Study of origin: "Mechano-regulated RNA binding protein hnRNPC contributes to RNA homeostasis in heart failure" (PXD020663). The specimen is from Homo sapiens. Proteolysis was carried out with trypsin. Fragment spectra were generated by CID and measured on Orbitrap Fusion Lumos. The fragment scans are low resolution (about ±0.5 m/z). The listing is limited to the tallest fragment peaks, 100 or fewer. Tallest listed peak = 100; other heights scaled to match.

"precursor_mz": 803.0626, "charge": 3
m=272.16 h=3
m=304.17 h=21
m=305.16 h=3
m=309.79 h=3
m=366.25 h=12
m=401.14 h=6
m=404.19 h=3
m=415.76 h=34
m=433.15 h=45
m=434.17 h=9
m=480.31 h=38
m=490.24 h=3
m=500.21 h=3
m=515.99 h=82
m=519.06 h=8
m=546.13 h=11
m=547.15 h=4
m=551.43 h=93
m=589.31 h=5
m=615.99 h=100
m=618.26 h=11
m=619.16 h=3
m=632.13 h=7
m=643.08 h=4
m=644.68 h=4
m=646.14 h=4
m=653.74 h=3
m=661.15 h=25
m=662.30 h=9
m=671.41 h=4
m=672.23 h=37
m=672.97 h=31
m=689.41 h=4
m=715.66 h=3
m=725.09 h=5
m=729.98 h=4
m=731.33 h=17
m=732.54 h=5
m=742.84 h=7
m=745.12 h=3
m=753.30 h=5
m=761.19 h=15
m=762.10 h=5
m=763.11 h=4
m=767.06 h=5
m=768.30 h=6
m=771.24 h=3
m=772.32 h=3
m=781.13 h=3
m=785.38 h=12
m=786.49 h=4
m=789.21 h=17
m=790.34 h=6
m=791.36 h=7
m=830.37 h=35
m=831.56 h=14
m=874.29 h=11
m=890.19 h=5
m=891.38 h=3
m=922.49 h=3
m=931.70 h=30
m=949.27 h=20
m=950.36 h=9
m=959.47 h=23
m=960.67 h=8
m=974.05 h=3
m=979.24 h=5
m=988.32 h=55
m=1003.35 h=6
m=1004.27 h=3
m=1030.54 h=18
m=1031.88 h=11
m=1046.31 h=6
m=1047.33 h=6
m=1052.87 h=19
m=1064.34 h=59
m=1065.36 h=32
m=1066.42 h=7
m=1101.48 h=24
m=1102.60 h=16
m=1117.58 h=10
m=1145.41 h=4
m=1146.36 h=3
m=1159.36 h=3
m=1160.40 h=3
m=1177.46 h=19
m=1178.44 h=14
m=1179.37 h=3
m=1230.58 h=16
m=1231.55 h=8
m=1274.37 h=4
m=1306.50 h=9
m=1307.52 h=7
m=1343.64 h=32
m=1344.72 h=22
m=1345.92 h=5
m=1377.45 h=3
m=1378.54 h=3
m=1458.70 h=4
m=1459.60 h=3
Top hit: [+304.2071]-GQQLVEAAEIDC[+57.0215]QDLEER
Conf.: almost certain, 99%
PTMs: a TMTpro tag on the N-terminus and carbamidomethylation on C12 | Formula: C93[13C]7H164N26[15N]2O38S | Monoisotopic mass: 2406.1658 Da | Backbone bonds with an ion: 14 of 17 | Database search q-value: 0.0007 | Protein's organism: Homo sapiens | Precursor neutral mass: 2406.166 Da
Identified fragments: 304.17 y2; 366.25 b4 2+; 415.76 b5 2+; 433.15 y3; 434.17 y3 isotope; 480.31 b6 2+; 490.24 b2; 546.13 y4; 547.15 y4 isotope; 551.43 b8 2+; 589.31 y9 2+; 615.99 b9 2+; 618.26 b3; 619.16 b3 isotope; 653.74 y10 2+; 661.15 y5; 662.30 y5 isotope; 672.23 b10 2+; 689.41 y11 2+; 729.98 b11 2+; 731.33 b4; 771.24 y6-H2O; 789.21 y6 or y13 2+; 830.37 b5; 831.56 b5 isotope; 874.29 b13 2+; 931.70 b14 2+; 949.27 y7; 950.36 y7 isotope; 959.47 b6 or y16 2+; 988.32 b15 2+; 1030.54 b7; 1046.31 y8-H2O; 1047.33 y8-NH3; 1052.87 b16 2+; 1064.34 y8; 1065.36 y8 isotope; 1101.48 b8; 1102.60 b8 isotope; 1159.36 y9-H2O; 1177.46 y9; 1178.44 y9 isotope; 1230.58 b9; 1231.55 b9 isotope; 1306.50 y10; 1307.52 y10 isotope; 1343.64 b10; 1344.72 b10 isotope; 1377.45 y11; 1378.54 y11 isotope; 1458.70 b11; 1459.60 b11 isotope